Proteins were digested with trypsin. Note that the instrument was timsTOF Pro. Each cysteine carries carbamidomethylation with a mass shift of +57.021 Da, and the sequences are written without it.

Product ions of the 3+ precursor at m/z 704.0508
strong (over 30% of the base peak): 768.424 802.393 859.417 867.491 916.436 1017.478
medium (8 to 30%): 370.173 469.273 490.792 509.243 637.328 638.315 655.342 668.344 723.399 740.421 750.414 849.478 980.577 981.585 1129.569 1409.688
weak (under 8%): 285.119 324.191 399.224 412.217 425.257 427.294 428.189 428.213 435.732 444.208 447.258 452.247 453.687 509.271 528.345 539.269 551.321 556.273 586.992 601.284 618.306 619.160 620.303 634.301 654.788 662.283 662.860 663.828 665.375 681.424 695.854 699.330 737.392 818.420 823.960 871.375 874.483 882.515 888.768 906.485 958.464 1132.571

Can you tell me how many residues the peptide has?
Peptide length = 20 residues.

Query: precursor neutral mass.
Neutral mass = 3 × (m/z − 1.00728) = 2109.131 Da.

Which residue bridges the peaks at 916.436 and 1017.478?
The residue matching the gap of 101.042 is threonine (T), residue mass 101.048.

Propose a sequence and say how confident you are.
EGIQQVLVLITGGPSQDEVK, 0.99

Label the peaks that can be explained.
internal GPSQ = 370.173 | internal VLIT = 427.294 | b4 = 428.213 | internal IQQV = 469.273 | y10++ = 509.243 | b5 = 556.273 | y5-NH3 = 601.284 | y5 = 618.306 | b6-H2O = 637.328 | b6-NH3 = 638.315 | b6 = 655.342 | y13-H2O++ = 662.860 | b7-H2O = 750.414 | b7 = 768.424 | y7 = 802.393 | b8-H2O = 849.478 | y8 = 859.417 | b8 = 867.491 | y9 = 916.436 | b9 = 980.577 | b9 M+1 = 981.585 | y10 = 1017.478